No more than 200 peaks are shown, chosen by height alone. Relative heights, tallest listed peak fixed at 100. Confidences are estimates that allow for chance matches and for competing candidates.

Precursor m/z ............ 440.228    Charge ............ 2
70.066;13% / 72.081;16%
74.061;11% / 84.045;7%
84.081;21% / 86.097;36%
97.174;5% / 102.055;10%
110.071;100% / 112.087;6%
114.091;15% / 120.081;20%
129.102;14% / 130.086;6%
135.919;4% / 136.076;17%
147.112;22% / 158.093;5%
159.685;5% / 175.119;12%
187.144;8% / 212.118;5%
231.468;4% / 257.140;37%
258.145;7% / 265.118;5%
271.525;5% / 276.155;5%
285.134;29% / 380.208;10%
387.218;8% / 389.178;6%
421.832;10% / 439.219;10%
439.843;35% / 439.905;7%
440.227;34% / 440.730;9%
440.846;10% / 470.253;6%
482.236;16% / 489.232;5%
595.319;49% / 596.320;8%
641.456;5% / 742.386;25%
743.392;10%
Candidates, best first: {"HFLSGYR": "99%"}
Calculated mass: 878.4399 Da
Bonds covered: 4 of 6
Observed mass: 878.441 Da
Stretches of unproven order: S4-Y6
Labelled peaks: Imm-L/I = 86.097, Imm-H = 110.071, Imm-R-NH3 = 112.087, Imm-F = 120.081, Imm-Y = 136.076, y_1-NH3 = 158.093, y_1 = 175.119, a_2 = 257.140, internal-LSG = 258.145, b_2 = 285.134, b_3-H2O = 380.208, prec(2+) = 440.227, prec(2+) isotope = 440.730, y_4 = 482.236, y_5 = 595.319, y_5 isotope = 596.320, y_6 = 742.386, y_6 isotope = 743.392

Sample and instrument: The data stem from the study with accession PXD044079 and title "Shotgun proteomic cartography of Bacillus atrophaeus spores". Material from Bacillus atrophaeus ATCC 9372 was analysed. Sample details: strain: ATCC 9372; material: spores; extract: SDS-PAGE single band, trypsin digest. Digested with trypsin. Source instrument: Q Exactive HF.